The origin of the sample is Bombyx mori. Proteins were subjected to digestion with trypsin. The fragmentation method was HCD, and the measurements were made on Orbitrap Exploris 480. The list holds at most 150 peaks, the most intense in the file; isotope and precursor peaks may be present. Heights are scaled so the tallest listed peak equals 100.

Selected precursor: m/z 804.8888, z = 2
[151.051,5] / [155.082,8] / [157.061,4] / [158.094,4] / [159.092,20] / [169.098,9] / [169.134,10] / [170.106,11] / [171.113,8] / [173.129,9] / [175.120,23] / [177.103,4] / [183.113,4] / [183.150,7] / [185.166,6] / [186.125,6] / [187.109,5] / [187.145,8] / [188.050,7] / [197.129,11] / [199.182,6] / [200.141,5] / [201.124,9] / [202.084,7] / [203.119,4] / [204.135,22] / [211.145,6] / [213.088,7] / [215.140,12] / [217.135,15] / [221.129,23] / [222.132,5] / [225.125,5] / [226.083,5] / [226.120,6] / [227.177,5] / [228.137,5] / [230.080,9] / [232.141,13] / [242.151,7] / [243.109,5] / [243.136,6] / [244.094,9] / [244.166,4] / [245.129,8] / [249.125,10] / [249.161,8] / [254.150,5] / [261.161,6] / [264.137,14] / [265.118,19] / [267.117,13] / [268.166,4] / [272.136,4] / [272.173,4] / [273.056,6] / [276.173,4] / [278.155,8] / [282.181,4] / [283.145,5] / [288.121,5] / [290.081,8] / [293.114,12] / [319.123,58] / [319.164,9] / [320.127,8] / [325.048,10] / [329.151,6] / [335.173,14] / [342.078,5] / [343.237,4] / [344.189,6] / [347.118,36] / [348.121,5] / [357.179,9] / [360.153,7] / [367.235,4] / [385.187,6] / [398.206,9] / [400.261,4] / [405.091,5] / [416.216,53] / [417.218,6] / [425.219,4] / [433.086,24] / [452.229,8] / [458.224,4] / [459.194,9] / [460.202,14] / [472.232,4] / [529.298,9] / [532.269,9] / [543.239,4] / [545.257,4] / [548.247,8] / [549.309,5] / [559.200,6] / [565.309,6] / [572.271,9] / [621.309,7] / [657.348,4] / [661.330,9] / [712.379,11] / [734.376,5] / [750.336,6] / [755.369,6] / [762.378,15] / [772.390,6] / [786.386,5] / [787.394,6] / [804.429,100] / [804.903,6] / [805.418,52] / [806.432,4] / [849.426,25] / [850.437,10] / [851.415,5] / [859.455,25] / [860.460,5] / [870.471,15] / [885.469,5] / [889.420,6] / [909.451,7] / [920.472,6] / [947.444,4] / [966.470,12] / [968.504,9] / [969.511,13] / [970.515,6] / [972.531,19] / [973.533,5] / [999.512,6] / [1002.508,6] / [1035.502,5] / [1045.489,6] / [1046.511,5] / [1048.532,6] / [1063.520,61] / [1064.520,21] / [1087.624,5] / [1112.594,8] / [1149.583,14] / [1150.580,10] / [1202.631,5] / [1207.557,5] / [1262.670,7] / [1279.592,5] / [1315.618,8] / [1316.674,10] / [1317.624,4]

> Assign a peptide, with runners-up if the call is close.
C(cam)WITYIQDLPN(deam)GK
Reliability: 0.99
Alternatives: -

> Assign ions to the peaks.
{"159.092": "imm W", "186.125": "y2-H2O", "187.109": "y2-NH3", "204.135": "y2", "319.123": "a2", "319.164": "y3", "320.127": "a2 M+1", "347.118": "b2", "348.121": "b2 M+1", "357.179": "IQD internal", "398.206": "y4-H2O", "416.216": "y4", "417.218": "y4 M+1", "460.202": "b3", "529.298": "y5", "543.239": "b4-H2O", "755.369": "y7-NH3", "772.390": "y7", "885.469": "y8", "947.444": "b7-H2O", "1048.532": "y9", "1149.583": "y10", "1150.580": "y10 M+1", "1262.670": "y11"}

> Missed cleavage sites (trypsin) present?
None present.

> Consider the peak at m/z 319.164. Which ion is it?
The peak at m/z 319.164 is assigned to y3, which represents the last 3 residues (NGK), charge 1+.